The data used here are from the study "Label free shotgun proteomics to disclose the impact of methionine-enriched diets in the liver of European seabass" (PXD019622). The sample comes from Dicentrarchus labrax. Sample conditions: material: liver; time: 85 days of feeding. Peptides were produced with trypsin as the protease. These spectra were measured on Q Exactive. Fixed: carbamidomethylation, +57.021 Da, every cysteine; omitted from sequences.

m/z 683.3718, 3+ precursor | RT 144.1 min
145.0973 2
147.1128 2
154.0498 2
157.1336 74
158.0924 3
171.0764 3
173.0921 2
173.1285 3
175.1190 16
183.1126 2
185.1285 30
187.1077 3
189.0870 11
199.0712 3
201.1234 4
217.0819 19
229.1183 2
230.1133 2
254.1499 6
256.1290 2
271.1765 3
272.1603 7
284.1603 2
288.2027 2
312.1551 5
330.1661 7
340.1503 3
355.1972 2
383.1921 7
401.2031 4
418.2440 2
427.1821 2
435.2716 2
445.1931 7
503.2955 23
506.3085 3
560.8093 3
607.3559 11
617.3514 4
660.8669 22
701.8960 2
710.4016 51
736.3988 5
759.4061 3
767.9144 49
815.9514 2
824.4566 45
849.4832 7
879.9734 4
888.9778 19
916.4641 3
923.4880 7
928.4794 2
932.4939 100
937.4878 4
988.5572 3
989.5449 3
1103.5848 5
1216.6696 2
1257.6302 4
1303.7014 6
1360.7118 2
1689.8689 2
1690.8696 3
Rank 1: ALSELDVSLDRLETAFLR, probability 99%
Modifications: none; Theoretical neutral mass: 2047.0950 Da; Intensity explained: 93%; Bond coverage: 16 of 17; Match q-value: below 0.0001; Order not fixed by the main ion series: A1-L2
Explained peaks:
  145.10 internal-TA-CO
  157.13 a2
  158.09 y1-NH3
  173.09 internal-TA
  173.13 internal-LS-CO
  175.12 y1
  183.11 internal-LS-H2O
  185.13 b2
  187.11 internal-VS
  189.09 internal-SE-CO
  199.07 internal-SE-H2O
  201.12 internal-LS
  217.08 internal-SE
  229.12 internal-LD
  254.15 b3-H2O
  271.18 y2-NH3
  272.16 b3
  288.20 y2
  312.16 internal-LSE-H2O
  330.17 internal-LSE
  383.19 b4-H2O
  401.20 b4
  418.24 y3-NH3
  435.27 y3
  445.19 internal-SELD
  503.30 y8^2
  506.31 y4
  560.81 y9^2
  607.36 y5
  617.35 y10^2
  660.87 y11^2
  710.40 y12^2
  736.40 y6
  759.41 y13-NH3^2
  767.91 y13^2
  815.95 y14-NH3^2
  824.46 y14^2
  849.48 y7
  879.97 y15-H2O^2
  888.98 y15^2
  923.49 y16-H2O^2
  932.49 y16^2
  988.56 y8-NH3
  1103.58 y9-NH3
  1216.67 y10-NH3
  1303.70 y11-NH3